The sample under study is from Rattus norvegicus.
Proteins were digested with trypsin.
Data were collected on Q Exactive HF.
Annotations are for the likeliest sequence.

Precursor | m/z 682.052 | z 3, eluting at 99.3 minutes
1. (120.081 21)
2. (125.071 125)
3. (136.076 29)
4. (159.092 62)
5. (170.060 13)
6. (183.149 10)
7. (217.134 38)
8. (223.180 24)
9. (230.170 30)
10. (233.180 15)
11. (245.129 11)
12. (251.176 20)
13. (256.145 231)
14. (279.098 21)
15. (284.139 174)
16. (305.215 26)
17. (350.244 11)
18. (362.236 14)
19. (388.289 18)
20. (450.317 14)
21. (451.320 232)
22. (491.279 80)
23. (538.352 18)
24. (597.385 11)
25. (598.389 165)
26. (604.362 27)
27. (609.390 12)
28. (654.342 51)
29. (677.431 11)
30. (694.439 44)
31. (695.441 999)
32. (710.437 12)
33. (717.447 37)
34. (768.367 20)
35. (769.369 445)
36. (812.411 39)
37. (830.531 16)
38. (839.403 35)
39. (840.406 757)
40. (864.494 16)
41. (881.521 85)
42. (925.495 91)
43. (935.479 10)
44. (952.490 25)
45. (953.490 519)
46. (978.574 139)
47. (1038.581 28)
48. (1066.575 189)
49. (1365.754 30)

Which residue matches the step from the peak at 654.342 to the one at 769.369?
The interval measures 115.027 and matches aspartate (D), residue mass 115.027.

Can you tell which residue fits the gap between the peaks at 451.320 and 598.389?
The gap amounts to 147.069; the matching residue is phenylalanine (F) at residue mass 147.068.

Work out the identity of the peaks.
{"451.320": "y1", "598.389": "y2", "695.441": "y3", "881.521": "y4", "978.574": "y5", "362.236": "b1", "491.279": "b2", "654.342": "b3", "769.369": "b4", "840.406": "b5", "953.490": "b6", "1066.575": "b7", "677.431": "y3-H2O", "864.494": "y4-NH3", "935.479": "b6-H2O", "812.411": "a5", "925.495": "a6", "1038.581": "a7", "217.134": "internal-PF-CO", "245.129": "internal-PF", "256.145": "internal-PW-CO", "279.098": "internal-YD", "284.139": "internal-PW", "120.081": "imm F", "136.076": "imm Y", "159.092": "imm W", "305.215": "intact tag"}

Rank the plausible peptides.
[+304.2071]-GEYDALLPWPFK[+304.2071] (prob. 99%)